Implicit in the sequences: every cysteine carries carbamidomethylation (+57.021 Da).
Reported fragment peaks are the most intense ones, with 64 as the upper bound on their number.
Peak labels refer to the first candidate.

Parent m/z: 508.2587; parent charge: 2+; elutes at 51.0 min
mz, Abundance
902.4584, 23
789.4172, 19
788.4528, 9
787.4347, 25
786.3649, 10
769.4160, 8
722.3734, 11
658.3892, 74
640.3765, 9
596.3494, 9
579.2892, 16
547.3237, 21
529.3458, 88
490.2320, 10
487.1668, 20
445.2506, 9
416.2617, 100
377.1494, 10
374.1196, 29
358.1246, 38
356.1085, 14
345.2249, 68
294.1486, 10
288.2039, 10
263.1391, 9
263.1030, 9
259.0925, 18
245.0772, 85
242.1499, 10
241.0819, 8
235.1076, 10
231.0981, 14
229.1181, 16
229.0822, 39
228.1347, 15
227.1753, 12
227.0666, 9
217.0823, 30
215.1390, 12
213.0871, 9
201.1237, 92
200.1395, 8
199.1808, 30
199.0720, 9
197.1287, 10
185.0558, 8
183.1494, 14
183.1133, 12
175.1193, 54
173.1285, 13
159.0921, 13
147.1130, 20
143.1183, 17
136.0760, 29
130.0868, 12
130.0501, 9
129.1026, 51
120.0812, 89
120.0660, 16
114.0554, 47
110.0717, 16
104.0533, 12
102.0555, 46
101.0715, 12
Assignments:
m/z 175.1193: y1 +R
m/z 288.2039: y2 +L
m/z 345.2249: y3 +G
m/z 416.2617: y4 +A
m/z 529.3458: y5 +L
m/z 658.3892: y6 +E
m/z 787.4347: y7 +E
m/z 902.4584: y8 +D
m/z 114.0554: b1 +[Acetyl]-A
m/z 229.0822: b2 +D
m/z 358.1246: b3 +E
m/z 487.1668: b4 +E
m/z 640.3765: y6-H2O
m/z 769.4160: y7-H2O
m/z 242.1499: int(LAG)
m/z 356.1085: int(DEE-H2O)
m/z 374.1196: int(DEE)
m/z 102.0555: immonium E
Potential peptides:
1) [Acetyl]-ADEELAGLR: 0.99
Mods: acetylation on the N-terminus; Monoisotopic mass: 1014.4982 Da; Precursor mass error: +4.6 ppm; Share of listed intensity explained: 44%; Bonds covered: 8 of 8; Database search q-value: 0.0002; Neutral mass: 1014.503 Da; Residues the ladder does not order: none

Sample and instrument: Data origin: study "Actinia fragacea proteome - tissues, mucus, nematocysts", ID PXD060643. Sampled organism(s): Actinia fragacea. Sample details: extract: SDT buffer protein extract, trypsin digest. Proteolytic enzyme: trypsin. Note that the data were acquired on Q Exactive HF with HCD fragmentation.